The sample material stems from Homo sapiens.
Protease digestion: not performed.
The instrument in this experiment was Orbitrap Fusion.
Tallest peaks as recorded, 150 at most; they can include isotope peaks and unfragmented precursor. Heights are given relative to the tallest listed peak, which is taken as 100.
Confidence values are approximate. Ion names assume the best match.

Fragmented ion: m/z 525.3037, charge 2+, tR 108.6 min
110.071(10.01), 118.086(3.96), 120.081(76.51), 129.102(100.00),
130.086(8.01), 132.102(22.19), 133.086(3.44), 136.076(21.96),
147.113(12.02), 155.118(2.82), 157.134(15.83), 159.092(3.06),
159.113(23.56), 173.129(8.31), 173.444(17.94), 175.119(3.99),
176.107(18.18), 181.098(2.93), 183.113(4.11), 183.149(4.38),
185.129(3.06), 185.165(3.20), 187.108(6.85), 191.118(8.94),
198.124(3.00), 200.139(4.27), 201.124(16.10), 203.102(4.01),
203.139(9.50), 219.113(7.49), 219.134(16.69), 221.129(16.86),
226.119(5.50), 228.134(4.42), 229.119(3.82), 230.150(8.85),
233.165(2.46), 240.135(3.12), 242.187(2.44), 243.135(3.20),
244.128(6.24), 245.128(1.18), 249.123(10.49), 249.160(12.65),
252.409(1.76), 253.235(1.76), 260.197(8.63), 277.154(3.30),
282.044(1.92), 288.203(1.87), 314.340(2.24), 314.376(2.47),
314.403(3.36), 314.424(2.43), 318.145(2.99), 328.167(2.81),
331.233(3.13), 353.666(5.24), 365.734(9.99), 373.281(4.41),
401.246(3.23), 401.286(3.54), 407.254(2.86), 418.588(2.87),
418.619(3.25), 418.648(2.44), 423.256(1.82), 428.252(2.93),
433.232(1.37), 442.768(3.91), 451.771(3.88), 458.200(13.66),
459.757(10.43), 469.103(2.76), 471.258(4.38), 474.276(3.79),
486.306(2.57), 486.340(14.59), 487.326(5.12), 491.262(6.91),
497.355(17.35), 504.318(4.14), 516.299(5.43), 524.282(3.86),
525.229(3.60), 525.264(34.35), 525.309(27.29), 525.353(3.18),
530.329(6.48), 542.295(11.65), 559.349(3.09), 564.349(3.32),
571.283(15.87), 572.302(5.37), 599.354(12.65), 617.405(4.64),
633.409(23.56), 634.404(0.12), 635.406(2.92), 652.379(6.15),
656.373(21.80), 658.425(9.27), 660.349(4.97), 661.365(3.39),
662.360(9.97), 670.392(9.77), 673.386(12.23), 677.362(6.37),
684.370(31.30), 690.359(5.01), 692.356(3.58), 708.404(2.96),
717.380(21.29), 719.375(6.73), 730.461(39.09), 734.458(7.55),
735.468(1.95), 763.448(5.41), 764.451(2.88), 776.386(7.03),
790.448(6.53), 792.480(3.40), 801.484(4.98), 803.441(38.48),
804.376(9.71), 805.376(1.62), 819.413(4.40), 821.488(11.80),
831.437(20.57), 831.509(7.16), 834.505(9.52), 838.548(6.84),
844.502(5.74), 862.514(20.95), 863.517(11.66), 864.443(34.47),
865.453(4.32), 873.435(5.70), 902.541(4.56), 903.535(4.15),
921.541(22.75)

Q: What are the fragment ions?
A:
ion	m/z
imm F	120.08
y1	132.10
a2	221.13
y6	673.39
b2	249.12
b8²⁺	459.76
y2	203.14
b4	491.26
b6	719.38
prec-H2O²⁺	516.30
y7	801.48
y8-H2O²⁺	442.77
y8²⁺	451.77
y7²⁺	401.25
y3	331.23
y5	559.35
y2-H2O	185.13
y4-H2O	428.25

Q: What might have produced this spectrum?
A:
* FTKNLDKAL (confidence 99%)

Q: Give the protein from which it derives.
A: Retinaldehyde dehydrogenase 3 (ALDH1A3, P47895), residues 444 to 452.

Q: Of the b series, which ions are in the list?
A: b2, b4, b6 and b8.

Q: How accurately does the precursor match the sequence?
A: We calculate m/z 525.3031, so the error is +1.1 ppm.